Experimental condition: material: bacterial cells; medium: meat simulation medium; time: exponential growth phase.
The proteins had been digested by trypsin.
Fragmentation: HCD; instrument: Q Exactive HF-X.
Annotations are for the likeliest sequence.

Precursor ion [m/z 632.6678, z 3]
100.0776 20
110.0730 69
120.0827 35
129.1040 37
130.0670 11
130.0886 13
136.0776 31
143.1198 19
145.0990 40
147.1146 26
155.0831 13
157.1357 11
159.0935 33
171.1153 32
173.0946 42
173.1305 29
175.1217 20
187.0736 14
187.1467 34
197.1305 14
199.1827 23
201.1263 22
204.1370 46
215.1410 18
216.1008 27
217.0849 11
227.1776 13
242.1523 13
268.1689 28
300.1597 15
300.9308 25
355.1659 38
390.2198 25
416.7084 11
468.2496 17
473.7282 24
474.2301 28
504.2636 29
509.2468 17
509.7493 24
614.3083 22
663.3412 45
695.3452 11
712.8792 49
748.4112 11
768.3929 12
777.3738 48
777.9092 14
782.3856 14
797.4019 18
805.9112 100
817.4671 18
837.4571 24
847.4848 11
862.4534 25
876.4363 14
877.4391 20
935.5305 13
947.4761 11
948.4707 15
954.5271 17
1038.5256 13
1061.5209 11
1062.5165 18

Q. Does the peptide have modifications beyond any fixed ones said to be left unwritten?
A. None.

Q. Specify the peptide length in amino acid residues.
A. A total of 18 residues.

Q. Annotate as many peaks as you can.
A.
* 147.1146 = y1
* 204.1370 = y2
* 390.2198 = y3
* 504.2636 = y4
* 817.4671 = y7
* 954.5271 = y8
* 663.3412 = y12^2
* 712.8792 = y13^2
* 805.9112 = y15^2
* 862.4534 = y16^2
* 173.0946 = b2
* 129.1040 = y1-H2O
* 130.0886 = y1-NH3
* 768.3929 = y14-H2O^2
* 797.4019 = y15-NH3^2
* 155.0831 = b2-H2O
* 268.1689 = b3-H2O
* 1061.5209 = b11-H2O
* 145.0990 = a2
* 143.1198 = int. IG-CO
* 171.1153 = int. IG
* 173.1305 = int. SL-CO
* 187.0736 = int. GE
* 187.1467 = int. TI-CO
* 197.1305 = int. TI-H2O
* 199.1827 = int. LI-CO
* 201.1263 = int. SL
* 215.1410 = int. TI
* 227.1776 = int. LI
* 300.1597 = int. IGE
* 110.0730 = H immonium
* 159.0935 = W immonium

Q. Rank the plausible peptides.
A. ATIGEVGNAEHSLINWGK (0.99)

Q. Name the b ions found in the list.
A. b2.

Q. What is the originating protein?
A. Large ribosomal subunit protein uL2 (rplB, A0AB35G078, Leuconostoc gelidum), residues 190 to 207.

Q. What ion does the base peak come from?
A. Assignment for m/z 805.9112: y15^2, i.e. the last 15 residues (GEVGNAEHSLINWGK), charge 2+.

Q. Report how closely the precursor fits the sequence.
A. Error in ppm: +14.7 (calculated m/z 632.6585).